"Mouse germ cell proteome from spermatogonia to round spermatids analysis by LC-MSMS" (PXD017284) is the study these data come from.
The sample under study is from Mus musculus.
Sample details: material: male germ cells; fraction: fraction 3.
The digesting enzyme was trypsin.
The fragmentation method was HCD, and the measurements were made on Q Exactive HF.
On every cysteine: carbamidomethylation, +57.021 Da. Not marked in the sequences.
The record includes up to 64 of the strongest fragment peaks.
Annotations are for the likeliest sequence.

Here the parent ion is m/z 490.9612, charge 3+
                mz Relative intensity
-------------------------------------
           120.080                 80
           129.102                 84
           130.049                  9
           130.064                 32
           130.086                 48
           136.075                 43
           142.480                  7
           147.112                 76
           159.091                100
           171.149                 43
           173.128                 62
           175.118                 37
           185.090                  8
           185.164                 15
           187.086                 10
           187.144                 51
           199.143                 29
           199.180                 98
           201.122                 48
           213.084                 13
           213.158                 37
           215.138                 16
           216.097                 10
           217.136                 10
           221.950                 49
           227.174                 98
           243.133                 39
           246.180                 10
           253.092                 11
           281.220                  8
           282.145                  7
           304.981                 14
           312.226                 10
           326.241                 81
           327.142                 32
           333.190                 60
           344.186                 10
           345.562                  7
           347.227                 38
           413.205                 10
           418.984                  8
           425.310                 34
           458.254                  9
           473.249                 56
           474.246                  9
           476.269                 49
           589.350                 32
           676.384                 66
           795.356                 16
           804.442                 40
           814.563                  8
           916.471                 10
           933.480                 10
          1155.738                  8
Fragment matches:
mz,ion
147.112,y1 +K
246.180,y2 +V
347.227,y3 +T
476.269,y4 +E
589.350,y5 +L
676.384,y6 +S
804.442,y8 +GA
933.480,y9 +E
227.174,b2 +LI
326.241,b3 +V
425.310,b4 +V
129.102,y1-H2O
130.086,y1-NH3
458.254,y4-H2O
199.180,a2
216.097,internal-GAS
312.226,internal-IVV
Top candidate: LIVVLEGASLETVK
Assignment confidence: 99%
Modifications: none; Calculated monoisotopic mass: 1469.8705 Da; Precursor error: -5.9 ppm; Intensity explained: 44%; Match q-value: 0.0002; Order not shown by the fragments: G7-A8